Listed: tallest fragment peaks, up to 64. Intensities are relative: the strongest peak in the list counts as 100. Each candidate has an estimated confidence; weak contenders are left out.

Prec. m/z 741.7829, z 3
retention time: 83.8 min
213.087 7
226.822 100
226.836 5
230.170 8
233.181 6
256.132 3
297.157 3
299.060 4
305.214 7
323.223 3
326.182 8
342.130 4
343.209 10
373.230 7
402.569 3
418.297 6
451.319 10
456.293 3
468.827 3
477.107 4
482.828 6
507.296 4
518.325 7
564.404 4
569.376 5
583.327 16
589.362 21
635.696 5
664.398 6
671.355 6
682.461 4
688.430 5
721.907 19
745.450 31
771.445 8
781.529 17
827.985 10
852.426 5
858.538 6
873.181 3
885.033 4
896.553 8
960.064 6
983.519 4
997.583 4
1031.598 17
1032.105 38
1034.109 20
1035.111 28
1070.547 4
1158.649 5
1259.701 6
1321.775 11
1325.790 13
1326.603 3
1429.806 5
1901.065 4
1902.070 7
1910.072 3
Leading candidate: [TMTpro]-GK[TMTpro]GLTFDDVLIIPAR
Match confidence: 99%
Theoretical neutral mass: 2222.3284 Da
Precursor error: -0.7 ppm
Intensity explained: 22%
Bonds covered: 9 of 14
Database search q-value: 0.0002
Order not fixed by the main ion series: G1-K2, G3-L4, F6-D7, P13-R15
Assigned peaks:
  343.209 y3
  456.293 y4
  569.376 y5
  682.461 y6
  781.529 y7
  896.553 y8
  1158.649 y10
  1259.701 y11
  1429.806 y13
  482.828 b4(2+)
  664.398 b7(2+)
  721.907 b8(2+)
  771.445 b9(2+)
  827.985 b10(2+)
  326.182 y3-NH3
  305.214 tag ion

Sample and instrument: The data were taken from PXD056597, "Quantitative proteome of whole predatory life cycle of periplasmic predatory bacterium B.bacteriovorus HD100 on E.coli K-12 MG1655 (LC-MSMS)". Organism: Bdellovibrio bacteriovorus HD100. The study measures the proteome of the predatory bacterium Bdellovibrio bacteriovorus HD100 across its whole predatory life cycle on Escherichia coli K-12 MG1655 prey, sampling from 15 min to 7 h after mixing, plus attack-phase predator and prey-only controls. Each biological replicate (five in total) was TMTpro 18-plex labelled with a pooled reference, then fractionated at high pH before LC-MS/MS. Conditions of this sample: strain: HD100 and K-12 MG1655; material: cell pellet; genotype: wild type; medium: Ca/HEPES buffer. The proteins had been digested by trypsin. The measurements were made on Orbitrap Fusion Lumos.